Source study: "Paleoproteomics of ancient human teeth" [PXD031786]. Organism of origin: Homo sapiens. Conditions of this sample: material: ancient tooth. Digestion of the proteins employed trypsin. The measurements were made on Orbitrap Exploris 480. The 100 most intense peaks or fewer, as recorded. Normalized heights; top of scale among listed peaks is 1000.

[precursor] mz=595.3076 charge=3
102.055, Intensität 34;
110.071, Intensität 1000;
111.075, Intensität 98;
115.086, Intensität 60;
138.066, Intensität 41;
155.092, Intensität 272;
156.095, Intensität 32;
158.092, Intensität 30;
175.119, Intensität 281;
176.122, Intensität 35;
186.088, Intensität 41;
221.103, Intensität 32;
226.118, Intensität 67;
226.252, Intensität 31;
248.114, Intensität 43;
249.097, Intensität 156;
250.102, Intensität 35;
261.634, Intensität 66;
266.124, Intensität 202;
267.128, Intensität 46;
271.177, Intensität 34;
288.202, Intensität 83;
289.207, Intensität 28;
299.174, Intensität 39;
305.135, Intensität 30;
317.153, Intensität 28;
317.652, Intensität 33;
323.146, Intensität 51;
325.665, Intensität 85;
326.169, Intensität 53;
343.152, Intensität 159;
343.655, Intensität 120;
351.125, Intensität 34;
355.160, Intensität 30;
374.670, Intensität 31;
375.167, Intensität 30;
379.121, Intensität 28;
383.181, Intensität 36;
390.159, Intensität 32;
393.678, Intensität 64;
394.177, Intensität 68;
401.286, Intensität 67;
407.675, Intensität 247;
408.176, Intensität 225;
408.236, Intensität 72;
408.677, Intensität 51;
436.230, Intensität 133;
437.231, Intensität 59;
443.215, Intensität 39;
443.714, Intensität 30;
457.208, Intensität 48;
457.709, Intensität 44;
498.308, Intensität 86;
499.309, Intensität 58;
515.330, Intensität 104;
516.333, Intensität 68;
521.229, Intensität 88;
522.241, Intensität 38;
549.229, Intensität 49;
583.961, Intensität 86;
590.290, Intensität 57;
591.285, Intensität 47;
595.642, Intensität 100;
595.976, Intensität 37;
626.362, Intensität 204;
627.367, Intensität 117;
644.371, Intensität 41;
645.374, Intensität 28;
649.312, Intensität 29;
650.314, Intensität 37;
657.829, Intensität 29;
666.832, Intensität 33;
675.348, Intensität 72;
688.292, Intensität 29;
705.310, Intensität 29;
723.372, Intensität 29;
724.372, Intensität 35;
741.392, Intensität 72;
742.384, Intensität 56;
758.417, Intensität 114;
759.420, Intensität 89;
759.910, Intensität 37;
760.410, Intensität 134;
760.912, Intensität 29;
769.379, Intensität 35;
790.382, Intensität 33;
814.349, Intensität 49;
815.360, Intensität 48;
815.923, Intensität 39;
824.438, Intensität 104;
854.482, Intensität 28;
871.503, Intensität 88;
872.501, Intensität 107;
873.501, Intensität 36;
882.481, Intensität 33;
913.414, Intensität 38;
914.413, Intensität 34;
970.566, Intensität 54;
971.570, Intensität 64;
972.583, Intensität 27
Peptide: HQGLPQEVLNENLLR with an aluminium ion in place of three protons (+23.958 Da); the site is not settled (0.90)
Organism: Bos taurus; Measured neutral mass: 1782.901 Da
Explained peaks:
| m/z | ion |
|---|---|
| 102.055 | imm. E |
| 110.071 | imm. H |
| 111.075 | imm. H 13C |
| 158.092 | y1-NH3 |
| 175.119 | y1 |
| 176.122 | y1 13C |
| 186.088 | internal-QG |
| 226.118 | internal-PQ |
| 248.114 | b2-H2O |
| 249.097 | b2-NH3 |
| 250.102 | b2-NH3 13C |
| 266.124 | b2 |
| 267.128 | b2 13C |
| 271.177 | y2-NH3 |
| 288.202 | y2 |
| 289.207 | y2 13C |
| 299.174 | internal-QGL |
| 305.135 | b3-H2O |
| 323.146 | b3 |
| 379.121 | internal-PQE(al) |
| 401.286 | y3 |
| 407.675 | b7 2+ |
| 408.176 | b7 2+ 13C |
| 408.236 | a4 |
| 408.677 | b7 2+ 13C2 |
| 436.230 | b4 |
| 437.231 | b4 13C |
| 457.208 | b8 2+ |
| 457.709 | b8 2+ 13C |
| 498.308 | y4-NH3 |
| 499.309 | y4-NH3 13C |
| 515.330 | y4 |
| 516.333 | y4 13C |
| 626.362 | y5-H2O |
| 627.367 | y5-H2O 13C |
| 644.371 | y5 |
| 645.374 | y5 13C |
| 705.310 | internal-PQE(al)VLN |
| 741.392 | y6-NH3 |
| 758.417 | y6 |
| 759.420 | y6 13C |
| 814.349 | b7 |
| 854.482 | y7-NH3 |
| 871.503 | y7 |
| 913.414 | b8 |
| 914.413 | b8 13C |
| 970.566 | y8 |
| 971.570 | y8 13C |